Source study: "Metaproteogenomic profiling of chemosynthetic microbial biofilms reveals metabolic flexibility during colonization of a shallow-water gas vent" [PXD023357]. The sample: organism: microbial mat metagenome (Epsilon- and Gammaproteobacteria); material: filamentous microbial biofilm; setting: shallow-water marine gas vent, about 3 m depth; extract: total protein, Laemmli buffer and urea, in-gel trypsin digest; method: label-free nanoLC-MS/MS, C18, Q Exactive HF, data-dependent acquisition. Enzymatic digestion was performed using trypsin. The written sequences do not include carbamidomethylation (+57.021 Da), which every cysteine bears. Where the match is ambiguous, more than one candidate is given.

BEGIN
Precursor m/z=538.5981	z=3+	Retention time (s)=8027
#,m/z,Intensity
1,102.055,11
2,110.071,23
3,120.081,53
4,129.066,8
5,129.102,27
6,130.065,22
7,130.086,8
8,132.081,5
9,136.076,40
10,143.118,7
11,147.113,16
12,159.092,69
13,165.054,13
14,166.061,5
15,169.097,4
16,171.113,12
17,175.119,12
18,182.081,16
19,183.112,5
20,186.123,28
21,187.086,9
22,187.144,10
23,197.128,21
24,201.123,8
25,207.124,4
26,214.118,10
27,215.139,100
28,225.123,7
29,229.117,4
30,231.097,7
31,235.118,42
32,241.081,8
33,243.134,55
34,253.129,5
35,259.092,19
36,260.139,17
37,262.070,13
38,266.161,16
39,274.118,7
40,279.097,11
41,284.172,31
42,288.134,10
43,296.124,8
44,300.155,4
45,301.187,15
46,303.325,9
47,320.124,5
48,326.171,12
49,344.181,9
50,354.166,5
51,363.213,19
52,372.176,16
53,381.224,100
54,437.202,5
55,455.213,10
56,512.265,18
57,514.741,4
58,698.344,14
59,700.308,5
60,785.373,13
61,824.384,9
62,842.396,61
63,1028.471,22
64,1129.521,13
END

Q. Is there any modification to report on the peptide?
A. No, there is none to report.

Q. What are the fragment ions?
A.
| m/z | ion |
|---|---|
| 147.113 | y1 +K |
| 284.172 | y2 +H |
| 381.224 | y3 +P |
| 512.265 | y4 +M |
| 698.344 | y5 +W |
| 785.373 | y6 +S |
| 842.396 | y7 +G |
| 1028.471 | y8 +W |
| 514.741 | y8^2 |
| 1129.521 | y9 +T |
| 243.134 | b2 +LE |
| 372.176 | b3 +E |
| 129.102 | y1-H2O |
| 130.086 | y1-NH3 |
| 266.161 | y2-H2O |
| 363.213 | y3-H2O |
| 824.384 | y7-H2O |
| 225.123 | b2-H2O |
| 354.166 | b3-H2O |
| 215.139 | a2 |
| 344.181 | a3 |
| 207.124 | internal-PH-CO |
| 231.097 | internal-EE-CO |
| 235.118 | internal-PH |
| 241.081 | internal-EE-H2O |
| 259.092 | internal-EE |
| 260.139 | internal-TW-CO |
| 274.118 | internal-SW |
| 288.134 | internal-TW |
| 102.055 | immonium E |
| 110.071 | immonium H |
| 159.092 | immonium W |

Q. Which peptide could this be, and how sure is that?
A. LEELTWGSWMPHK, confident

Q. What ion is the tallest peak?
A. The ion observed at m/z 215.139 is a2. It represents the first 2 residues (LE), charge 1+, minus CO.

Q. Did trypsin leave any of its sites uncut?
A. Count: 0.

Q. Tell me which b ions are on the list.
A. b2 and b3.

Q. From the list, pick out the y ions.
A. y1, y2, y3, y4, y5, y6, y7, y8 and y9.